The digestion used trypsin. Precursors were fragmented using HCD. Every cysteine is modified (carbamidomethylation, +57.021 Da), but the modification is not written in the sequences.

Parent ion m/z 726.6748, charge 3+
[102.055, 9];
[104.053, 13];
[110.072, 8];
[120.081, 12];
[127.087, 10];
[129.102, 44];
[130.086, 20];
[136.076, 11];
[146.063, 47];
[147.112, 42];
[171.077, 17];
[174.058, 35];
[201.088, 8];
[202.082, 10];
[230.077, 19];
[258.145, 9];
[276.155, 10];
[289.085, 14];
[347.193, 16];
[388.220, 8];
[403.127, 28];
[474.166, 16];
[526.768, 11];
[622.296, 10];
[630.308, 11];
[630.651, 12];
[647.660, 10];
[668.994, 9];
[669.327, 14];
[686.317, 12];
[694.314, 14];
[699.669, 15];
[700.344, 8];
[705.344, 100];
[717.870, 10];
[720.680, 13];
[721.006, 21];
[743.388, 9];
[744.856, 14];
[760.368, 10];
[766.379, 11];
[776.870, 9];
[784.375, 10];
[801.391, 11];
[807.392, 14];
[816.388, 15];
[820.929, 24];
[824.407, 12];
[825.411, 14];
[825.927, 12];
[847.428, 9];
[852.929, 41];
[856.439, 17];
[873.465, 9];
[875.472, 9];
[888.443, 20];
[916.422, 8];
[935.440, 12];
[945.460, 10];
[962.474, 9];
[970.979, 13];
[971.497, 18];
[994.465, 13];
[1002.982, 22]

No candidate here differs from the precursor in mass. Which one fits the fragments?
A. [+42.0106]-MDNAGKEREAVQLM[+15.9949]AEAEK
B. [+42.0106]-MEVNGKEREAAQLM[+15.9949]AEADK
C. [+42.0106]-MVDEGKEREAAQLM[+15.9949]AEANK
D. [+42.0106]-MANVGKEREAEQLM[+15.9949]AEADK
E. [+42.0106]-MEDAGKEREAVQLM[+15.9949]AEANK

[+42.0106]-MDNAGKEREAVQLM[+15.9949]AEAEK, listed as A.

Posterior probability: 0.99
Explained peaks: 102.055 -> immonium E, 104.053 -> immonium M, 129.102 -> y1-H2O, 130.086 -> y1-NH3, 146.063 -> a1, 147.112 -> y1, 174.058 -> b1, 201.088 -> EA internal, 202.082 -> DN-CO internal, 230.077 -> DN internal, 258.145 -> y2-H2O, 276.155 -> y2, 289.085 -> b2, 347.193 -> y3, 403.127 -> b3, 474.166 -> b4, 622.296 -> b11²⁺, 630.308 -> y6-CH4SO, 630.651 -> y17³⁺, 668.994 -> y18³⁺, 669.327 -> y18³⁺ isotope, 686.317 -> b12²⁺, 694.314 -> y6, 705.344 -> precursor-CH4SO³⁺, 720.680 -> precursor-H2O³⁺, 721.006 -> precursor-NH3³⁺, 743.388 -> y7-CH4SO, 760.368 -> y13²⁺, 807.392 -> y7, 816.388 -> b14²⁺, 820.929 -> y15-CH4SO²⁺, 824.407 -> y14²⁺, 852.929 -> y15²⁺, 888.443 -> y16²⁺, 916.422 -> b16²⁺, 935.440 -> y8, 945.460 -> y17²⁺, 970.979 -> y18-CH4SO²⁺, 994.465 -> y18-NH3²⁺, 1002.982 -> y18²⁺